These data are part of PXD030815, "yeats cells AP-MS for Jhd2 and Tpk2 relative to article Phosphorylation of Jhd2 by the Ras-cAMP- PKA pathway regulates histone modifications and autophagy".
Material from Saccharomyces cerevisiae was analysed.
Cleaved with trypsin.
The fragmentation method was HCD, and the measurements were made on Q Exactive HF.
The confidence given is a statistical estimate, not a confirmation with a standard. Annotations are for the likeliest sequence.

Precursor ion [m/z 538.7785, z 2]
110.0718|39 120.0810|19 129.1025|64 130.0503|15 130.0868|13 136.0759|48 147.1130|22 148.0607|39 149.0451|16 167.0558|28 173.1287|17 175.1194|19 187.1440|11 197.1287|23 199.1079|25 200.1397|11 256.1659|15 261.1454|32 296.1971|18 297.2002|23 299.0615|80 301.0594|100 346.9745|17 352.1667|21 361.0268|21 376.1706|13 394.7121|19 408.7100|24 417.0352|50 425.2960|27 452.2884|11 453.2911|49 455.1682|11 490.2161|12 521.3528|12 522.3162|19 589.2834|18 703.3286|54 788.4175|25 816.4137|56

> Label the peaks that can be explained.
148.0607	y1+ +E
261.1454	y2+ +L
376.1706	b3+ +THH
490.2161	b4+ +N
589.2834	b5+ +V
703.3286	b7+ +GG
352.1667	b7++
816.4137	b8+ +L
408.7100	b8++
130.0503	y1-H2O+
788.4175	a8+
110.0718	imm. H

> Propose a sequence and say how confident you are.
THHNVGGLLE (prob. 0.99)

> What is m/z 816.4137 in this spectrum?
m/z 816.4137 is labelled b8+, which refers to the first 8 residues (THHNVGGL), charge 1+.

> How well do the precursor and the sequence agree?
m/z (calc) = 538.7778; error = +1.3 ppm.

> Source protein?
GMP synthase [glutamine-hydrolyzing] (GUA1, P38625), residues 357 to 366.